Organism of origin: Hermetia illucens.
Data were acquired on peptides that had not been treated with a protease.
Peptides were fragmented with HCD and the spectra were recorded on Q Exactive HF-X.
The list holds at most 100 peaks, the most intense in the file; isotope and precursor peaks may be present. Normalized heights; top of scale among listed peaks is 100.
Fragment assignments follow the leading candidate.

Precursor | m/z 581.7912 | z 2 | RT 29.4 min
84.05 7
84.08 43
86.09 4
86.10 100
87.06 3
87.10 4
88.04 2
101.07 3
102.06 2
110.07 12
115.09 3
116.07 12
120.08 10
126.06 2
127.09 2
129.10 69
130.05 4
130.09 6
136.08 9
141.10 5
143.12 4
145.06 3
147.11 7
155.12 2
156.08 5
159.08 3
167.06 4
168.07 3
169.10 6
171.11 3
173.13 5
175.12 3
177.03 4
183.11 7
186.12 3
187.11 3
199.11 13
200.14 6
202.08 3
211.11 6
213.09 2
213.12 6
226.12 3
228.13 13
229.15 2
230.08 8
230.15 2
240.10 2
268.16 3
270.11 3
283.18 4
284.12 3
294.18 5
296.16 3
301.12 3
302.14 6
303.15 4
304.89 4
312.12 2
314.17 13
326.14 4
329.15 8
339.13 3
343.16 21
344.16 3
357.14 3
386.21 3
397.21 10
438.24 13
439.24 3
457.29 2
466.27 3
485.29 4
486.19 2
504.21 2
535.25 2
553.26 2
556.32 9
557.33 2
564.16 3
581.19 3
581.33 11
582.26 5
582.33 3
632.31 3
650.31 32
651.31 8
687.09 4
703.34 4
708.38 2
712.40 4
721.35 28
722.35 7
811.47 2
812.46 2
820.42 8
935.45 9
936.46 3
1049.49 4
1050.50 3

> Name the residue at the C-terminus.
Lysine [K].

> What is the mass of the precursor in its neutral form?
1161.568 Da [(m/z − 1.00728) × 2].

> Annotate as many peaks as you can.
147.11 is y1, 294.18 is y2, 438.24 is y4, 553.26 is y5, 650.31 is y6, 721.35 is y7, 820.42 is y8, 935.45 is y9, 1049.49 is y10, 228.13 is b2, 343.16 is b3, 129.10 is y1-H2O, 130.09 is y1-NH3, 535.25 is y5-H2O, 632.31 is y6-H2O, 703.34 is y7-H2O, 211.11 is b2-NH3, 326.14 is b3-NH3, 200.14 is a2, 141.10 is int. AP-CO, 143.12 is int. VA-CO, 145.06 is int. GS, 169.10 is int. AP, 171.11 is int. VA, 202.08 is int. ND-CO, 213.09 is int. PD, 230.08 is int. ND, 268.16 is int. VAP, 270.11 is int. PDG, 284.12 is int. APD, 329.15 is int. NDV, 357.14 is int. PDGS, 504.21 is int. PDGSF, 84.08 is imm(K-NH3), 86.10 is imm(L/I), 87.06 is imm(N), 88.04 is imm(D), 120.08 is imm(F), 87.10 is imm(L/I) iso1, 344.16 is b3 iso1, 439.24 is y4 iso1, 722.35 is y7 iso1, 1050.50 is y10 iso1

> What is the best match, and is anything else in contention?
  INDVAPDGSFK (firm, 99%)

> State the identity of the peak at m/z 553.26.
The peak at m/z 553.26 is y5: the last 5 residues (DGSFK), charge 1+.

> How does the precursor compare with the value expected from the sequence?
Referenced to the computed m/z of 581.7906, the error is +1.1 ppm.

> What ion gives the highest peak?
You are looking at imm(L/I) at m/z 86.10, which corresponds to the immonium ion of leucine or isoleucine.

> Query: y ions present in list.
y1, y2, y4, y5, y6, y7, y8, y9 and y10.